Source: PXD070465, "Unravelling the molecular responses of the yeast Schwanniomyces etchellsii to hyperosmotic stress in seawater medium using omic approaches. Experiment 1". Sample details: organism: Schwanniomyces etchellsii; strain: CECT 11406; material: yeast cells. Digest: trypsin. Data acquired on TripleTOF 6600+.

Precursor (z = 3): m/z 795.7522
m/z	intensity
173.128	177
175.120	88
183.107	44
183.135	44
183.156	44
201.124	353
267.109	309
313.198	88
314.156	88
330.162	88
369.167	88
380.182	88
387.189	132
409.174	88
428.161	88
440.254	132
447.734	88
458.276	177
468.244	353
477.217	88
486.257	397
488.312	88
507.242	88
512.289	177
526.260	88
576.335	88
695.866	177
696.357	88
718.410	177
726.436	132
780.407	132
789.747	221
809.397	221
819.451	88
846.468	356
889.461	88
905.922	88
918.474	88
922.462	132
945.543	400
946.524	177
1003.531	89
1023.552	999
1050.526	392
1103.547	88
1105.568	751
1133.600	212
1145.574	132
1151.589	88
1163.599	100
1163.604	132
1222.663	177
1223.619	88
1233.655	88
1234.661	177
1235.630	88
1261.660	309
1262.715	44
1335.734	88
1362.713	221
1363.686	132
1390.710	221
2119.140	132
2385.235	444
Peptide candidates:
1. EHLDLSNIQIAQPEAPKQEPK	90%
Mods: none | Bond coverage: 8 of 20 | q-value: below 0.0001 | Stretches of unproven order: E1-H2, D4-L5, S6-I8, P13-K21
Peak labels: 1023.552 is y9, 2385.235 is parent, 1050.526 is b9, 267.109 is b2, 789.747 is parent-H2O(3+), 1362.713 is b12, 1133.600 is y10-H2O, 1222.663 is y11, 1234.661 is b11, 922.462 is b8, 1145.574 is b10-H2O, 1163.604 is b10, 2119.140 is y19, 1003.531 is y18(2+), 477.217 is b4-H2O, 889.461 is y16(2+), 1151.589 is y10, 1335.734 is y12